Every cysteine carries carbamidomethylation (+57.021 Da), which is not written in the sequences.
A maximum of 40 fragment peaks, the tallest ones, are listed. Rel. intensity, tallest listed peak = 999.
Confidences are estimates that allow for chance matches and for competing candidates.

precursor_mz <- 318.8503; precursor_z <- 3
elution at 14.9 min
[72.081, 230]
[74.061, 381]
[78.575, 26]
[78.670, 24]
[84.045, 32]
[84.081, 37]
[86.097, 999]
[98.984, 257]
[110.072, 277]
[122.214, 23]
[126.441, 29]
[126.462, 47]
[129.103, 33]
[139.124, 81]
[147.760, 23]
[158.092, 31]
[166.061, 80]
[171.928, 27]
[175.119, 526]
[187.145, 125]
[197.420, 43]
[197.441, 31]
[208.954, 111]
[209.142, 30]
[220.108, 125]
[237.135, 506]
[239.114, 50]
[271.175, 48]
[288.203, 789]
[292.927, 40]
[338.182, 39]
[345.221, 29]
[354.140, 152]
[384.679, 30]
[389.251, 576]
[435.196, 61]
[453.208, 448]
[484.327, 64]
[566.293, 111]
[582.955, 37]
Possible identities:
  VHTDLTIR (prob. 99%)
Modifications: none; Molecular formula: C41H71N13O13; Theoretical neutral mass: 953.5294 Da; Mass error: -0.4 ppm; Bonds covered: 6 of 7; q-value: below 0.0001; Taxon: Sordaria macrospora; Observed mass: 953.529 Da
Peak annotations:
72.081  immonium V
74.061  immonium T
86.097  immonium L/I
110.072  immonium H
158.092  y1-NH3
175.119  y1
209.142  a2
237.135  b2
239.114  HT internal
271.175  y2-NH3
288.203  y2
338.182  b3
354.140  HTD internal
389.251  y3
435.196  b4-H2O
453.208  b4
484.327  y4-H2O
566.293  b5

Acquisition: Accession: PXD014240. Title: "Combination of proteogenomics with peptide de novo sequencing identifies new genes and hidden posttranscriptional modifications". In terms of species, the sample is from Sordaria macrospora. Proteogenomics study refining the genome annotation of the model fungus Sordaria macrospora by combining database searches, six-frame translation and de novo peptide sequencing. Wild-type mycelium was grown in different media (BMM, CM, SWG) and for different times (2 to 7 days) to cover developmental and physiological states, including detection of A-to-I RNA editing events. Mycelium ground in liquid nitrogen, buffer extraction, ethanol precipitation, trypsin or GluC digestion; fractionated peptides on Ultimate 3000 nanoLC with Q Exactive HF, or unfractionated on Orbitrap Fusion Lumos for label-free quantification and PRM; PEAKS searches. Protease for the digest: trypsin.